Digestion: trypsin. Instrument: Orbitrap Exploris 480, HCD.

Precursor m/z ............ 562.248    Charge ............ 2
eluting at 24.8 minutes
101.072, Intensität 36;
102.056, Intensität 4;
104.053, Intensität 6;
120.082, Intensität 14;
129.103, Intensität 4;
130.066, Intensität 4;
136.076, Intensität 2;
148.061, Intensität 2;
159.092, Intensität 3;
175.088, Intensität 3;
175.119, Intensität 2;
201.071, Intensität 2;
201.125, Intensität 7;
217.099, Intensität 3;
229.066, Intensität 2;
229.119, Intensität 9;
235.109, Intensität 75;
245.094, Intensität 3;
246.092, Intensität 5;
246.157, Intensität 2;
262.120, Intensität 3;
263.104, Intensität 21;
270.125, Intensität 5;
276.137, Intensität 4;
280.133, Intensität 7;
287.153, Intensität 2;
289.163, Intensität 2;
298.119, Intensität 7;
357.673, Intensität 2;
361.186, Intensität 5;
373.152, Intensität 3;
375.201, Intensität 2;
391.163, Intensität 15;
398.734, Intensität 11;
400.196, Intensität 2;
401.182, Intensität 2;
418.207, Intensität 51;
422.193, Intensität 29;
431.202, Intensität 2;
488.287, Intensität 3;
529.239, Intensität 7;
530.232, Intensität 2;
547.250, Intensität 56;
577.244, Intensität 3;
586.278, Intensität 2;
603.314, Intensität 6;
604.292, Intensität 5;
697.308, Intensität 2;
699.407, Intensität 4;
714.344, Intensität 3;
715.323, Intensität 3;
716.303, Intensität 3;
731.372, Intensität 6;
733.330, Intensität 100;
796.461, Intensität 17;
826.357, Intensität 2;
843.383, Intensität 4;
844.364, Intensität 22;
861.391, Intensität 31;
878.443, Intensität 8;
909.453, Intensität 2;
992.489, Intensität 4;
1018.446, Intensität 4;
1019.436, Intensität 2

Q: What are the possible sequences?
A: DFQWEGGRE [very strong, 99%]

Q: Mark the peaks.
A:
imm(Q)	101.07
imm(E)	102.06
imm(F)	120.08
y(1)	148.06
imm(W)	159.09
a(2)	235.11
b(2)-18	245.09
b(2)	263.10
FQ internal	276.14
y(3)	361.19
b(3)-18	373.15
b(3)	391.16
y(4)-18	400.20
y(4)-17	401.18
y(4)	418.21
y(7)-18^2	422.19
y(7)^2	431.20
y(5)-18	529.24
y(5)	547.25
b(4)	577.24
y(6)-18	715.32
y(6)-17	716.30
y(6)	733.33
y(7)-18	843.38
y(7)-17	844.36
y(7)	861.39

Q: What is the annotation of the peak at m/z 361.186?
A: m/z: 361.186 | Ion: y(3) | Description: the last 3 residues (GRE), charge 1+

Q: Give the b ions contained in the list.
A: b2, b3 and b4.

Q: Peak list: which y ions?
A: y1, y3, y4, y5, y6 and y7.